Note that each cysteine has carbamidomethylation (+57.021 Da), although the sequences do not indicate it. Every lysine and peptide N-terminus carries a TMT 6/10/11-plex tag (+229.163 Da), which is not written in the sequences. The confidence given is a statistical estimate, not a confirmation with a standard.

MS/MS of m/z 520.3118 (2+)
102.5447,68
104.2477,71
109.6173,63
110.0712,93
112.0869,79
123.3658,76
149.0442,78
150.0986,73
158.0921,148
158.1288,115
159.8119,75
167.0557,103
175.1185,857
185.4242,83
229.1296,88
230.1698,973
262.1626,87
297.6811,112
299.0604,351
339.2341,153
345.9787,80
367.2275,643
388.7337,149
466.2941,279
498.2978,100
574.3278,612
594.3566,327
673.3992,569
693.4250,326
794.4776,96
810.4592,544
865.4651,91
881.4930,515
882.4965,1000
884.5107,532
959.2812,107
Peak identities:
- 175.1185: y1 +R
- 574.3278: y6
- 673.3992: y7 +V
- 367.2275: b1 +H
- 466.2941: b2 +V
- 594.3566: b4 +GA
- 297.6811: b4^2
- 693.4250: b5 +V
- 794.4776: b6 +T
- 158.0921: y1-NH3
- 229.1296: y2-NH3
- 388.7337: b6-H2O^2
- 339.2341: a1
- 110.0712: Imm-H
- 112.0869: Imm-R-NH3
- 230.1698: whole tag
Sequence: HVGAVTAR
Posterior probability: 99%
Chemical formula: C42[13C]4H79N14[15N]O12
Precursor error: -4.5 ppm
Share of listed intensity explained: 57%
Bond coverage: 6 of 7
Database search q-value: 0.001
From protein: DNA ligase (ligA, A0A3T1CJB4)
Protein positions: 541-548
Organism: Qipengyuania flava
Residues whose order the peaks leave open: G3-A4

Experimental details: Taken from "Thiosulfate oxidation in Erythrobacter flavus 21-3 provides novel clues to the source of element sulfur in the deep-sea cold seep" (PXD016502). The biological source of the sample is Qipengyuania flava. Sample details: strain: 21-3; genome: CP032228; material: cells; genotype: wild type; medium: 2216E marine broth in artificial seawater. Digestion was done with trypsin. Data were collected with HCD fragmentation on Q Exactive Plus.